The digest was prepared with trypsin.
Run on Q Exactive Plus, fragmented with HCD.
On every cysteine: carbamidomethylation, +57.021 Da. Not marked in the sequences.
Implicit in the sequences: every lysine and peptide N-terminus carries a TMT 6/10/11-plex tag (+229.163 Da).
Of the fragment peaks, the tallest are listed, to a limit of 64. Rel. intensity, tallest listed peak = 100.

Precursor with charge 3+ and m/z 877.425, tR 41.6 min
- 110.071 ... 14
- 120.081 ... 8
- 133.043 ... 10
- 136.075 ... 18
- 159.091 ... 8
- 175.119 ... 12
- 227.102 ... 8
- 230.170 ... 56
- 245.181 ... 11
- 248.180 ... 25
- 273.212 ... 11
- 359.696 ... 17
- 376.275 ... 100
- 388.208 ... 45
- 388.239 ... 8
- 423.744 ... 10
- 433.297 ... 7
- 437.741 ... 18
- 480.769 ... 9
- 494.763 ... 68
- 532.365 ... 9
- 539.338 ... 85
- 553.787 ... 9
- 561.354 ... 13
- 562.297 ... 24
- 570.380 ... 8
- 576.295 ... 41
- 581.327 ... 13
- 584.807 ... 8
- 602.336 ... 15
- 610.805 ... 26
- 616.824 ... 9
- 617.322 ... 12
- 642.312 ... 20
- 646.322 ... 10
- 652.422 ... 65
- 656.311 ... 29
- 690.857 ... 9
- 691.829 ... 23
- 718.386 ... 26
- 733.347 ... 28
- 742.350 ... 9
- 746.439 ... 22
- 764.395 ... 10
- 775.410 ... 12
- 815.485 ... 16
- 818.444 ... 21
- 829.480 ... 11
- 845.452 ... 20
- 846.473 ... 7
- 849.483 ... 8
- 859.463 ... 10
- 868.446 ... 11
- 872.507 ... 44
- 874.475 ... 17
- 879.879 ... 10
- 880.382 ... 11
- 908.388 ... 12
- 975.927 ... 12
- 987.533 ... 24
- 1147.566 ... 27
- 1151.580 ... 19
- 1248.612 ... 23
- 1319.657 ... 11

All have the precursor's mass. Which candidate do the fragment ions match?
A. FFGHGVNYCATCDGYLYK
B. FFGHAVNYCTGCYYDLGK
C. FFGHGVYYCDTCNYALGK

A. Per candidate, the matched b and y ions number 24 for A, 9 for B and 9 for C.

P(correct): 99%
Ion assignments: 376.275 -> y1, 539.338 -> y2, 652.422 -> y3, 815.485 -> y4, 872.507 -> y5, 987.533 -> y6, 1147.566 -> y7, 1248.612 -> y8, 1319.657 -> y9, 581.327 -> b3, 718.386 -> b4, 359.696 -> b4 2+, 775.410 -> b5, 388.208 -> b5 2+, 874.475 -> b6, 437.741 -> b6 2+, 494.763 -> b7 2+, 1151.580 -> b8, 576.295 -> b8 2+, 656.311 -> b9 2+, 691.829 -> b10 2+, 742.350 -> b11 2+, 879.879 -> b13 2+, 908.388 -> b14 2+, 733.347 -> b11-H2O 2+, 110.071 -> imm H, 120.081 -> imm F, 133.043 -> imm C(cam), 136.075 -> imm Y, 230.170 -> intact tag, 880.382 -> b13 2+ iso1